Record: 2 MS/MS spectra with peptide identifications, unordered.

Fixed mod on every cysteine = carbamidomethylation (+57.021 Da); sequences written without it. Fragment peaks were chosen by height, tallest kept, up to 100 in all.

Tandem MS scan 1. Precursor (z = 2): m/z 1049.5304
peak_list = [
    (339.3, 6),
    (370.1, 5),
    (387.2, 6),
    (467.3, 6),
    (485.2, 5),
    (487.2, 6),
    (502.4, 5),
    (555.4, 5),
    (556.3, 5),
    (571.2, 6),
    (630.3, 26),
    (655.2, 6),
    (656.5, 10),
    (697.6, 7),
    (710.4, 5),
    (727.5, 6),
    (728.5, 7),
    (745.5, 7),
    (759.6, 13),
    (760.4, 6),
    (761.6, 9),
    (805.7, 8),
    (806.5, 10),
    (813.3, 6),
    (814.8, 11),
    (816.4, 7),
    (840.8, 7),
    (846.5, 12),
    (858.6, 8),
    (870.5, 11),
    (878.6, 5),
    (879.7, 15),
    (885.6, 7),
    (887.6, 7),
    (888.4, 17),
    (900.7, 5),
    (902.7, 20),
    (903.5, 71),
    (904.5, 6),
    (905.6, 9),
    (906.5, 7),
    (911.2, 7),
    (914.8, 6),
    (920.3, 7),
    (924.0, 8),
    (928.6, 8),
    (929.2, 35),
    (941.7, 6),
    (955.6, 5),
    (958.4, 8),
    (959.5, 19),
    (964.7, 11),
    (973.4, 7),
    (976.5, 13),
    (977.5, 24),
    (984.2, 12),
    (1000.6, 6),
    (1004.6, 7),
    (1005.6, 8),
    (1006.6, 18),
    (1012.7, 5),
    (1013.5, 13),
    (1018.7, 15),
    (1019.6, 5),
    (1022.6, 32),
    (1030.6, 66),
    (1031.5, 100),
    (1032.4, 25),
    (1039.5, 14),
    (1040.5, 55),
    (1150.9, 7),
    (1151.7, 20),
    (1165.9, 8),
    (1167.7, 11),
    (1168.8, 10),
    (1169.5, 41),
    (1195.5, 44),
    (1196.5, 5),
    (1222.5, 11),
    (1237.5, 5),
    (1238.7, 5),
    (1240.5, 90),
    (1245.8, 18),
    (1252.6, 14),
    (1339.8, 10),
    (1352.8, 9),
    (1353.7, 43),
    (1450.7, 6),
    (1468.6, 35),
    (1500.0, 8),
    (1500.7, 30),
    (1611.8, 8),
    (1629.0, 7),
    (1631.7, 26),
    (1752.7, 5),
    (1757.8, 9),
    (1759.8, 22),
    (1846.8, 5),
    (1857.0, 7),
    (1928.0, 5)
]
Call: LQVEQFLAEHGSEYQSVK(+6)
Certainty: confident
Theoretical neutral mass: 2097.0474 Da | Order taken from the database: L1-Q2, E9-H10, S12-E13
Fragment assignments: 339.3 is y3 | 467.3 is y4 | 630.3 is y5 | 727.5 is b6-H2O | 814.8 is y14(2+) | 846.5 is y7 | 858.6 is b7 | 870.5 is y15-H2O(2+) | 879.7 is y15(2+) | 903.5 is y8 | 904.5 is y8 iso1 | 924.0 is b16(2+) | 929.2 is y16(2+) | 973.4 is b17(2+) | 1169.5 is y10 | 1195.5 is b10 | 1196.5 is b10 iso1 | 1222.5 is y11-H2O | 1240.5 is y11 | 1252.6 is b11 | 1353.7 is y12 | 1450.7 is b13-H2O | 1468.6 is b13 | 1500.7 is y13 | 1611.8 is y14-NH3 | 1631.7 is b14 | 1757.8 is y15 | 1759.8 is b15 | 1846.8 is b16 | 1857.0 is y16 | 1928.0 is b17-H2O

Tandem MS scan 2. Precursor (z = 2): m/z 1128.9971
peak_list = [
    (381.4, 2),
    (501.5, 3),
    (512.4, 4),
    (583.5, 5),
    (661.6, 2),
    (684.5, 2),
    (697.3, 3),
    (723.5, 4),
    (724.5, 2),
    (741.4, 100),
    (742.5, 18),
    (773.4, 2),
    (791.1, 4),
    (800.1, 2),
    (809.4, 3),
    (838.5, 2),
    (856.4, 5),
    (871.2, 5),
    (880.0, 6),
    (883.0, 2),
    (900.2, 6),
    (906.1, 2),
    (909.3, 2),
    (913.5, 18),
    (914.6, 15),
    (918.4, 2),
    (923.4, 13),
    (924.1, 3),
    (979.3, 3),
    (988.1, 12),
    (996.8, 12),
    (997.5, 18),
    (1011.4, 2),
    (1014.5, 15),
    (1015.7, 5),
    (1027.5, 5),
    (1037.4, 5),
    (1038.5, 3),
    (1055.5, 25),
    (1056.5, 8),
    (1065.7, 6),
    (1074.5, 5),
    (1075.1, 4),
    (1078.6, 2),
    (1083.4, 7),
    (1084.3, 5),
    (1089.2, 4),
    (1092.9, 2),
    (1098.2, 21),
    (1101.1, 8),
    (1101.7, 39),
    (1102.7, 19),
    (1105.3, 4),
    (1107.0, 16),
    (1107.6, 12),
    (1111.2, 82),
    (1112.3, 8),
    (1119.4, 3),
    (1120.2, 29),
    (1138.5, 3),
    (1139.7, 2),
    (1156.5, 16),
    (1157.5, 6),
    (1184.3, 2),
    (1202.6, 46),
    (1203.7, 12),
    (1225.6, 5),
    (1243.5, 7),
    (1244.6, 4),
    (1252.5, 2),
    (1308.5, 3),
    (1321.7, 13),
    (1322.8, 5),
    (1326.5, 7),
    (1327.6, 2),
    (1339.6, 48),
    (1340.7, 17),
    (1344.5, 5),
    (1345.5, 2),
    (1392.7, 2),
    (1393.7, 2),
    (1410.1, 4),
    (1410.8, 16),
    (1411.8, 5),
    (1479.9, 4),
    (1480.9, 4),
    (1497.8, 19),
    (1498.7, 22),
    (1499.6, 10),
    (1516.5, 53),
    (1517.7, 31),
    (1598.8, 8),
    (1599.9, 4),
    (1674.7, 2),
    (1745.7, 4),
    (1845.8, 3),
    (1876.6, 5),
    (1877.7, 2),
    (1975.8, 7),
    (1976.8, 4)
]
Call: TYFSCTSAHTSTGDGTAMVTR(+6)
Certainty: confident
Theoretical neutral mass: 2255.9883 Da | Order taken from the database: V19-R21
Fragment assignments: 381.4 is y3 | 512.4 is y4 | 684.5 is y6 | 723.5 is y7-H2O | 741.4 is y7 | 742.5 is y7 iso1 | 800.1 is y16(2+) | 838.5 is y8-H2O | 856.4 is y8 | 880.0 is y17(2+) | 913.5 is y9 | 918.4 is b8 | 923.4 is y18(2+) | 988.1 is y19-H2O(2+) | 996.8 is y19(2+) | 1014.5 is y10 | 1015.7 is y10 iso1 | 1027.5 is a9 | 1037.4 is b9-H2O | 1038.5 is b9-H2O iso1 | 1055.5 is b9 | 1056.5 is b9 iso1 | 1078.6 is y20(2+) | 1101.7 is y11 | 1102.7 is y11 iso1 | 1120.2 is parent-H2O(2+) | 1138.5 is b10-H2O | 1139.7 is b10-H2O iso1 | 1156.5 is b10 | 1157.5 is b10 iso1 | 1202.6 is y12 | 1203.7 is y12 iso1 | 1225.6 is b11-H2O | 1243.5 is b11 | 1244.6 is b11 iso1 | 1321.7 is y13-H2O | 1322.8 is y13-H2O iso1 | 1326.5 is b12-H2O | 1327.6 is b12-H2O iso1 | 1339.6 is y13 | 1340.7 is y13 iso1 | 1344.5 is b12 | 1345.5 is b12 iso1 | 1392.7 is y14-H2O | 1410.8 is y14 | 1411.8 is y14 iso1 | 1497.8 is y15 | 1498.7 is b14-H2O | 1499.6 is b14-H2O iso1 | 1516.5 is b14 | 1517.7 is b14 iso1 | 1598.8 is y16 | 1599.9 is y16 iso1 | 1674.7 is b16 | 1745.7 is b17 | 1845.8 is y18

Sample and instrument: Derived from Mus musculus. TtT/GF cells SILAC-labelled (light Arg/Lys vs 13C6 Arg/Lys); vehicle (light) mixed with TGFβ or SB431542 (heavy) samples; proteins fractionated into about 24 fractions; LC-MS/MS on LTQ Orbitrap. The enzyme used for digestion was trypsin. Spectra from LTQ Orbitrap. Fragments were measured at unit resolution, so match them within 0.5 m/z.